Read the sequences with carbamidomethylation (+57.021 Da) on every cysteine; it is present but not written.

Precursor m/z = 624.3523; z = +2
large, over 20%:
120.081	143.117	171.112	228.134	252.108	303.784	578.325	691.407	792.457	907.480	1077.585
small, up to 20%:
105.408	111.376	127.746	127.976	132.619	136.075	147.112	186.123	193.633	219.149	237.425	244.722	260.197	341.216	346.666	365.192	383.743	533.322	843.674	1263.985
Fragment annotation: 147.112 -> y1+ +K; 260.197 -> y2+ +I; 578.325 -> y5+ +GNF; 691.407 -> y6+ +I; 792.457 -> y7+ +T; 907.480 -> y8+ +D; 1077.585 -> y10+ +GL; 171.112 -> b2+ +GI; 228.134 -> b3+ +G; 341.216 -> b4+ +L; 143.117 -> a2+; 120.081 -> Imm-F
Proposed peptides:
1. GIGLDTIGNFIK (almost certain, 99%)
Chemical formula: C57H94N14O17; Bonds covered: 8 of 11; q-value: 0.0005; Observed mass: 1246.690 Da; Order not shown by the fragments: G1-I2, G8-F10

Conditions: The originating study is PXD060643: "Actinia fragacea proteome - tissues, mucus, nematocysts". Organism: Actinia fragacea. Conditions of this sample: extract: SDT buffer protein extract, trypsin digest. Proteins were subjected to digestion with trypsin. Which instrument and fragmentation? Q Exactive HF and HCD.